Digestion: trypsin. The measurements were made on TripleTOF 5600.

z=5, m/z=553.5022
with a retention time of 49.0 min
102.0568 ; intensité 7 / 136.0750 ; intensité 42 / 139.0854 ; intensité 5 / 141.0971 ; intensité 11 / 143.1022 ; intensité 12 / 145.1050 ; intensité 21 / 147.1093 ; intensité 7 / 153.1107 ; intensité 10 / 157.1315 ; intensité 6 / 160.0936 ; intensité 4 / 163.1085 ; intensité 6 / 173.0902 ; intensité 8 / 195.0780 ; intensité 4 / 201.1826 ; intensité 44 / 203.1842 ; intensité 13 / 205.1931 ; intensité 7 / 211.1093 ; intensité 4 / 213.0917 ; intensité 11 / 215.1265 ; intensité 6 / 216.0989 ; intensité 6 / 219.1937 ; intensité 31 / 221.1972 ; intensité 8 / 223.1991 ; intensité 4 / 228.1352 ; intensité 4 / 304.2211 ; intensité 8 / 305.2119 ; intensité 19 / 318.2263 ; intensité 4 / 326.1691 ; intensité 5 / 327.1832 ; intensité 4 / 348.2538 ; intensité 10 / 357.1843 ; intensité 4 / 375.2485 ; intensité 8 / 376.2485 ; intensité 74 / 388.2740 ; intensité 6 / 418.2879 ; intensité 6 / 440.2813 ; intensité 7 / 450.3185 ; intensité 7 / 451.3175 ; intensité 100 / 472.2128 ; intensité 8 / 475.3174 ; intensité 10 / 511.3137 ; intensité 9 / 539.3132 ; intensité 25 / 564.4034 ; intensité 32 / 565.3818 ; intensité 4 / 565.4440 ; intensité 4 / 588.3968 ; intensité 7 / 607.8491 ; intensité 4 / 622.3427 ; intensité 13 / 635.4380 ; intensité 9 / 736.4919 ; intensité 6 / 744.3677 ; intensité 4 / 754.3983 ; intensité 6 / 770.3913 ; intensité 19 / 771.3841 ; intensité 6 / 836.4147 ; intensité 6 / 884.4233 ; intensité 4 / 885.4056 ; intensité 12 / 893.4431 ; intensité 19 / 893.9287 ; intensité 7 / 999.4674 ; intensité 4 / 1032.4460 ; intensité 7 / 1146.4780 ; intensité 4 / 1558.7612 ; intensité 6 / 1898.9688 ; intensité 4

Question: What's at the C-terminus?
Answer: It is lysine (K).

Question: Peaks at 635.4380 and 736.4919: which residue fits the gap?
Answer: The gap is 101.0539, which matches threonine (T), residue mass 101.0477.

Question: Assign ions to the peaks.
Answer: E immonium 102.0568, Y immonium 136.0750, int. TN 216.0989, int. LN 228.1352, tag ion 305.2119, y3 2+ 318.2263, a1 348.2538, b1 376.2485, y1 451.3175, int. DAER 472.2128, a2 511.3137, b2 539.3132, y2 564.4034, b3-H2O 622.3427, y3 635.4380, y4 736.4919, b10 2+ 744.3677, b4 754.3983, b12 2+ 836.4147, b13-H2O 2+ 884.4233, b13 2+ 893.4431, b6-NH3 999.4674, b11 1558.7612, b14 1898.9688

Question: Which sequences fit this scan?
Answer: [iTRAQ8plex]-AYTNFDAERDALNIETAIK[iTRAQ8plex] (very strong)

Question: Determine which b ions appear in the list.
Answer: b1, b2, b4, b10, b11, b12, b13 and b14.

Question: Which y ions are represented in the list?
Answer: y1, y2, y3 and y4.

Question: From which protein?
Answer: Annexin A2 (ANXA2, P07355), residues 29 to 47 (not unique: other genes encoding it, 1).